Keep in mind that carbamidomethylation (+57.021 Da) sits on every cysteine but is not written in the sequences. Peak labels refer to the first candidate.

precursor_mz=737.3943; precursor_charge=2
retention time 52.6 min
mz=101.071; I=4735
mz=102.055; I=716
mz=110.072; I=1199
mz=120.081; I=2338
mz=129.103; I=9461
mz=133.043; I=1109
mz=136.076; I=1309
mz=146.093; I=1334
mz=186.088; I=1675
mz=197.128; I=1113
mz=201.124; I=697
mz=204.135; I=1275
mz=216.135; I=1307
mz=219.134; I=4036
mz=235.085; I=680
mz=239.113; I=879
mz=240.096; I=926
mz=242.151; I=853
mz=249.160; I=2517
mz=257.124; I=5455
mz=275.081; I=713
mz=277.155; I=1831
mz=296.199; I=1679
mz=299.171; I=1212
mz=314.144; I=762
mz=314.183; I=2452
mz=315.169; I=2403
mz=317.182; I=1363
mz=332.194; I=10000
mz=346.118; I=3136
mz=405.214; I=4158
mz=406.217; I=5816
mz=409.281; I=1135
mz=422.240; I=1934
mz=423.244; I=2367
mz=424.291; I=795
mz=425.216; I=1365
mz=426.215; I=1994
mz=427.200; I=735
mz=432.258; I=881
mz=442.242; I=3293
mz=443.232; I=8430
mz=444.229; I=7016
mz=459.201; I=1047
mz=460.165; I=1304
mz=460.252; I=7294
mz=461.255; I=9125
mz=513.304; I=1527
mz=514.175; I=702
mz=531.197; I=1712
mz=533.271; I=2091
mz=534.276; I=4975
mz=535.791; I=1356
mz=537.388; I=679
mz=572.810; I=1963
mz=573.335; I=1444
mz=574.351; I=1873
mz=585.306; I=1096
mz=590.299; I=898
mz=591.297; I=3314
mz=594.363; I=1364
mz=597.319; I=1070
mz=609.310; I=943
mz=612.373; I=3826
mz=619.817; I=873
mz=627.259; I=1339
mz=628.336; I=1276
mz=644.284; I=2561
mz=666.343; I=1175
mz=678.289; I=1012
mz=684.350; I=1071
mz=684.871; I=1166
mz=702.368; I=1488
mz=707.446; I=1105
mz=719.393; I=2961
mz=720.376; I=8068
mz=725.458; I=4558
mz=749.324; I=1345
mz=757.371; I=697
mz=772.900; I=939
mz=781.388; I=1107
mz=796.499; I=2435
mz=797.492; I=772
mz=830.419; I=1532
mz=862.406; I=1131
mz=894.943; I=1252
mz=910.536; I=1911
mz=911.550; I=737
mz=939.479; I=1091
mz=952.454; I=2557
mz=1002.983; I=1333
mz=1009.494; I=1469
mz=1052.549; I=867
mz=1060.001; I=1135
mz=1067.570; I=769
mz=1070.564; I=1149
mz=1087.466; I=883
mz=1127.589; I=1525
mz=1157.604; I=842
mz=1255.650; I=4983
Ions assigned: [(219.13, "y2 +LS"), (678.29, "y6"), (749.32, "y7 +A"), (862.41, "y8 +I"), (1157.60, "y11 +PVV"), (317.18, "b3 +TSK"), (513.30, "b5 +PV"), (612.37, "b6 +V"), (725.46, "b7 +I"), (796.50, "b8 +A"), (910.54, "b9 +N"), (1070.56, "b10 +C"), (535.79, "b10 2+"), (1127.59, "b11 +G"), (1255.65, "b12 +Q"), (628.34, "b12 2+"), (684.87, "b13 2+ +L"), (201.12, "y2-H2O"), (299.17, "b3-H2O"), (594.36, "b6-H2O"), (707.45, "b7-H2O"), (1052.55, "b10-H2O"), (619.82, "b12-NH3 2+"), (101.07, "imm Q"), (133.04, "imm C(cam)")]
Match: TSKPVVIANCGQLS - 0.99
Formula: C62H108N18O21S
Monoisotopic mass: 1472.7657 Da
Explained intensity: 22%
Bond coverage: 10 of 13
Neutral mass: 1472.774 Da

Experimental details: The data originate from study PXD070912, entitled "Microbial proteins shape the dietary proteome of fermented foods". Sample conditions: material: tempeh; extract: SDS lysate, S-Trap tryptic peptides. Proteolysis: trypsin. For these measurements the instrument was Orbitrap Exploris 480 and fragmentation was done by HCD.